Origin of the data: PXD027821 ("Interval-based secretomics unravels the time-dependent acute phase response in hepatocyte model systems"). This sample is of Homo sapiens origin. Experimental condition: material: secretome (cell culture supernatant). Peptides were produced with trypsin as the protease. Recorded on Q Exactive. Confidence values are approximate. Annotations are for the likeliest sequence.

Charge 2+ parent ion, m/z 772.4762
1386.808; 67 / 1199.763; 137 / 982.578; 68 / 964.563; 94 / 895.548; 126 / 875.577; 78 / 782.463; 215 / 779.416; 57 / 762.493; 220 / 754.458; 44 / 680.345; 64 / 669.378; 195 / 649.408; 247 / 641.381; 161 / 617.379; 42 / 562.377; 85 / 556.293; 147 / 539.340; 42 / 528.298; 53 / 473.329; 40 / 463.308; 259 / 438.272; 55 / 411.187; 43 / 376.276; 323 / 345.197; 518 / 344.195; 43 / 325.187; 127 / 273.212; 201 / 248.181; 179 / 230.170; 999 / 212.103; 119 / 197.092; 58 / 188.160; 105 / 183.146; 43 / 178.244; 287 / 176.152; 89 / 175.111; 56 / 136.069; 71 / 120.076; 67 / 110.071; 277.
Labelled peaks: 376.276 [y(1) +K(tmt)], 463.308 [y(2) +S], 562.377 [y(3) +V], 649.408 [y(4) +S], 762.493 [y(5) +L], 875.577 [y(6) +L], 1199.763 [y(9) +PNL], 345.197 [b(1) +(tmt)-D], 556.293 [b(3) +PN], 669.378 [b(4) +L], 782.463 [b(5) +L], 895.548 [b(6) +L], 982.578 [b(7) +S], 964.563 [b(7)-H2O], 528.298 [a(3)], 641.381 [a(4)], 212.103 [int PN], 325.187 [int PNL], 438.272 [int PNLL], 230.170 [cleaved tag]
Peptide matches:
#1 (tmt)-DPNLLLSVSK(tmt)	almost certain
Mods: a TMT 6/10/11-plex tag on the N-terminus and a TMT 6/10/11-plex tag on K10; Theoretical neutral mass: 1542.9387 Da; Precursor error: -0.5 ppm; Intensity explained: 69%; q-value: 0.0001; Protein's organism: Homo sapiens; Precursor neutral mass: 1542.938 Da; Residues the ladder does not order: P2-N3